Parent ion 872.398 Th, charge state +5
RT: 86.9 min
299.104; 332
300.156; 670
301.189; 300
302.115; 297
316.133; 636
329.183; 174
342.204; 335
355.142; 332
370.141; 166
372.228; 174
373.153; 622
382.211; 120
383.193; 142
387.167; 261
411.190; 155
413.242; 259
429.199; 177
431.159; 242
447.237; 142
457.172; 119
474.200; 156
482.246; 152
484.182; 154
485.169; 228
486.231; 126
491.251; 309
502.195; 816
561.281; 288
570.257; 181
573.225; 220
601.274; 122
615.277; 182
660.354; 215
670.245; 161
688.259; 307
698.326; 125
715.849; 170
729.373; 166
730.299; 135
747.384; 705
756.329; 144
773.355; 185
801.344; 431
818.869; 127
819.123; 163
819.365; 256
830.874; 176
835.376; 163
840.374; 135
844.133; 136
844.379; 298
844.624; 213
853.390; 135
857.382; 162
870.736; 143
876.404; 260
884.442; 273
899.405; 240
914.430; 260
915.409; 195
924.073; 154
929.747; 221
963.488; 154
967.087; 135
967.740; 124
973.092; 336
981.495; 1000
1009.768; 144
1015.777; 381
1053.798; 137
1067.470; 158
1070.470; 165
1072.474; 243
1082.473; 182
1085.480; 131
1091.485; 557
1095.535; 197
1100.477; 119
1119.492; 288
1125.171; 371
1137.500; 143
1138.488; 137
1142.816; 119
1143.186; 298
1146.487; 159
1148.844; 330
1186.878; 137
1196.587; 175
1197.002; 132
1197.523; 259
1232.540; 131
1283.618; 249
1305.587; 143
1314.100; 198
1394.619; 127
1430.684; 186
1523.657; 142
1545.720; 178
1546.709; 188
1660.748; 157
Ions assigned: 447.237 y3, 561.281 y4, 660.354 y5, 747.384 y6, 884.442 y7, 981.495 y8, 491.251 y8++, 1095.535 y9, 1196.587 y10, 1283.618 y11, 1430.684 y12, 715.849 y12++, 1545.720 y13, 773.355 y13++, 1660.748 y14, 830.874 y14++, 899.405 y15++, 1070.470 y18++, 1314.100 y22++, 876.404 y22+++, 929.747 y23+++, 1015.777 y25+++, 1072.474 y27+++, 1091.485 y28+++, 1125.171 y29+++, 1148.844 y30+++, 373.153 b3, 502.195 b4, 688.259 b6, 801.344 b7, 914.430 b8, 729.373 y6-H2O, 963.488 y8-H2O, 482.246 y8-H2O++, 1305.587 y22-NH3++, 355.142 b3-H2O, 484.182 b4-H2O, 670.245 b6-H2O, 474.200 a4, 300.156 internal ADL, 302.115 internal DW, 316.133 internal WE, 329.183 internal TGGI, 342.204 internal DLL, 387.167 internal WEA, 413.242 internal ADLL, 429.199 internal EADL, 431.159 internal DWE, 698.326 internal PHSVNY
Likeliest peptide: ADWEADLLATGGIEEC[Carbamidomethyl]PARYPNMHDDFSTNPHSVNYHK (0.99)
PTMs: carbamidomethylation on C16
Explained intensity: 62%
Bond coverage: 25 of 37
Residues whose order the peaks leave open: A1-W3, A5-D6, G12-I13, P17-Y20, P21-M23, Y36-K38

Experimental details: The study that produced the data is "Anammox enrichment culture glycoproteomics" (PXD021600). The study covers Candidatus Kuenenia stuttgartensis and Candidatus Brocadia sapporoensis. Peptides were produced with trypsin as the protease. Mass spectrometer Q Exactive, fragmentation HCD.